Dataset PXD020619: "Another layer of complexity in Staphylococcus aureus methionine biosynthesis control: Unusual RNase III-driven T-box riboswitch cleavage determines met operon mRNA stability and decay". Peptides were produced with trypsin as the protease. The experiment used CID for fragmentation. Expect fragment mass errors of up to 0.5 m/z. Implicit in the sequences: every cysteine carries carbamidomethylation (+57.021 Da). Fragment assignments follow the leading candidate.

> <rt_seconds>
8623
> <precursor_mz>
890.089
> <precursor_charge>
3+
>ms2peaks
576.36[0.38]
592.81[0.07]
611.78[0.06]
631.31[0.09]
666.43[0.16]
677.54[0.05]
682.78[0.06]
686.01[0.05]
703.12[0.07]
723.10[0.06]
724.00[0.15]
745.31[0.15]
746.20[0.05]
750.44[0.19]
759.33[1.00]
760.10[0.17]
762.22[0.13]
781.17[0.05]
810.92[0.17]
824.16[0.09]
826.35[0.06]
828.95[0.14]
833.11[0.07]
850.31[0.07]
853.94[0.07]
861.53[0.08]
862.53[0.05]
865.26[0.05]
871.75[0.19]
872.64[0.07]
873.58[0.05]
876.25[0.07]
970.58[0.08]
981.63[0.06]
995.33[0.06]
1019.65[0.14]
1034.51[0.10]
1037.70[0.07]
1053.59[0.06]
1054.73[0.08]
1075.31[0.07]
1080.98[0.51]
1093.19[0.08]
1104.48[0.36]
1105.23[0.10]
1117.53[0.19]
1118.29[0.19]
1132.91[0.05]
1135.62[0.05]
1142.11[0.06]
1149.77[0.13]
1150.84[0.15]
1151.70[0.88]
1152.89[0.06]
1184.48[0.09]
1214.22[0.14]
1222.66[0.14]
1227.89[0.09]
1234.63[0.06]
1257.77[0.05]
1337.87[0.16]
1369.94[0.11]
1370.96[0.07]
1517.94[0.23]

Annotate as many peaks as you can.
y_5 631.31
y_8 +YEM 1054.73
y_9 +P 1151.70
y_9^2 576.36
y_10 +A 1222.66
y_11 +D 1337.87
y_17^2 1034.51
y_19^2 +AM 1135.62
b_9 1037.70
b_11^2 +FF 666.43
b_12^2 +D 724.00
b_13 +A 1517.94
b_13^2 759.33
b_18^2 1093.19
b_19^2 +L 1149.77
b_20^2 +E 1214.22
b_21^2 +S 1257.77
b_13-18^2 750.44
b_17^2 or b_9-18 1019.65
y_9 13C 1152.89

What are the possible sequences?
1. FK[Label:13C(6)15N(2)]DAMHLADFFDAPYEMFLESK[Label:13C(6)15N(2)]	confident, 99%